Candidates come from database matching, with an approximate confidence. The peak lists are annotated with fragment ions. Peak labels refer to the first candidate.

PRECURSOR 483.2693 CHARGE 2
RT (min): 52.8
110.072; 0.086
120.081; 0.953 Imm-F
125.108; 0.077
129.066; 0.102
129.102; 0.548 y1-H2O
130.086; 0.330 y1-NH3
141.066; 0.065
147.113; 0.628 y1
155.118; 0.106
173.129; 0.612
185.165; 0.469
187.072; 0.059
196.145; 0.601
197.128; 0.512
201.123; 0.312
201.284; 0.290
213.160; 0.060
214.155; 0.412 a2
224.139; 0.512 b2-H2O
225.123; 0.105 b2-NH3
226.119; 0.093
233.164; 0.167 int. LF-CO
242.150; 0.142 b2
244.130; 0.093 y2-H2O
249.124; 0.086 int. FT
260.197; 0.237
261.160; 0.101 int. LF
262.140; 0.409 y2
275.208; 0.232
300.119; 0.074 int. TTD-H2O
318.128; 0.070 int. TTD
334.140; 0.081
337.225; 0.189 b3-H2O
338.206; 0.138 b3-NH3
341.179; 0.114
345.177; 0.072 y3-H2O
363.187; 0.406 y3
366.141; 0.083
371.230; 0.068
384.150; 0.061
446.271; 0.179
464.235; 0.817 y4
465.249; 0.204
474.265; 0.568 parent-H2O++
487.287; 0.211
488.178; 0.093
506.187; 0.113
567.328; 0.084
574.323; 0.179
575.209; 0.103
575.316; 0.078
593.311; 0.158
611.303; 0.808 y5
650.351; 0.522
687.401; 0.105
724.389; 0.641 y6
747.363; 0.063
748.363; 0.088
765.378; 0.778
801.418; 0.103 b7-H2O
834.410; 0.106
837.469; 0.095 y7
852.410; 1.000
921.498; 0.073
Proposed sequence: QLLFTTDK (high, 99%)
Modifications: none; Elemental formula: C44H72N10O14; Matched intensity: 50%; Cleavages seen: 7 of 7; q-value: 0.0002; Protein: Fructose-bisphosphate aldolase (GEV33_013695, A0A8J6LDK0); Location: 384-391; Order not shown by the fragments: none

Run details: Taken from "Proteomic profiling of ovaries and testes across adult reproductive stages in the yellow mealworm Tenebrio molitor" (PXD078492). Source organism: Tenebrio molitor. Conditions of this sample: material: ovary; time: 1 days post-eclosion. For digestion, trypsin was used. Recorded with HCD fragmentation (instrument: Q Exactive HF).